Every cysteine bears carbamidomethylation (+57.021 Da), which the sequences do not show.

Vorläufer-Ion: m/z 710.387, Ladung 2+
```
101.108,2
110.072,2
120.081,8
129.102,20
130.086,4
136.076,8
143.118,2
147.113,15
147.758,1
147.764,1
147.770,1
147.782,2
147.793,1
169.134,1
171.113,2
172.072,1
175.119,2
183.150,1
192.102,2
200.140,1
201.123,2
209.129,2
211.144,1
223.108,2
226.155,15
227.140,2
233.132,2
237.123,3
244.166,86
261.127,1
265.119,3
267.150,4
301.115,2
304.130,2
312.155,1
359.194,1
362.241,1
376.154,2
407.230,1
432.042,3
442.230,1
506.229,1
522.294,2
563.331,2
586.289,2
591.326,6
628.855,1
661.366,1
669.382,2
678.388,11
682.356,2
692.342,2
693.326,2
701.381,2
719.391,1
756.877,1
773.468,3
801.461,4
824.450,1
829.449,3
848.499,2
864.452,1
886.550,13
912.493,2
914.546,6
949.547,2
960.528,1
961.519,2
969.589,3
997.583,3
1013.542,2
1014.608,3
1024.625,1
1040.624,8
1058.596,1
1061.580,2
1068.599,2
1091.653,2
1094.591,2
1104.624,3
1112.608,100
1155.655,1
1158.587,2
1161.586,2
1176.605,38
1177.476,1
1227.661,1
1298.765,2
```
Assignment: YTGIRPLIM[Oxidation]DPK (99%)
Elemental formula: C64H106N16O18S; Matched intensity: 79%; Residues the ladder does not order: G3-R5, P6-L7
What each peak is:
ion	m/z
y1 +K	147.113
y2 +P	244.166
y3 +D	359.194
y4 +M[Oxidation]	506.229
y7 +PLI	829.449
y10 +GIR	1155.655
y11^2 +T	628.855
b2 +YT	265.119
b5 +GIR	591.326
b7 +PL	801.461
b8 +I	914.546
b9 +M[Oxidation]	1061.580
b10 +D	1176.605
y1-H2O	129.102
y1-NH3	130.086
y2-H2O	226.155
y2-NH3	227.140
y4-CH4SO	442.230
y10-CH4SO	1091.653
b3-H2O	304.130
b9-CH4SO	997.583
b9-H2O^2	522.294
b10-CH4SO	1112.608
a2	237.123
a5	563.331
a7	773.468
a8	886.550
prec-CH4SO^2	678.388
prec-H2O^2	701.381
int(GI-CO)	143.118
int(GI)	171.113
int(PL-CO)	183.150
int(PL)	211.144
int(IM[Oxidation]-CO)	233.132
int(IM[Oxidation])	261.127
int(IM[Oxidation]D)	376.154
int(PLIM[Oxidation]D)	586.289
imm K	101.108
imm Y	136.076

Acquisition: Sample: Borreliella burgdorferi. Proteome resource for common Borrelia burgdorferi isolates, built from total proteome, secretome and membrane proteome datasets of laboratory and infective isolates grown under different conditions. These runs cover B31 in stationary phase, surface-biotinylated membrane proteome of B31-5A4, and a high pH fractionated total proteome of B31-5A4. Sample conditions: run type: fraction series; strain: B31-5A4; extract: total proteome, high pH reversed-phase fractionation; fraction: fraction 12.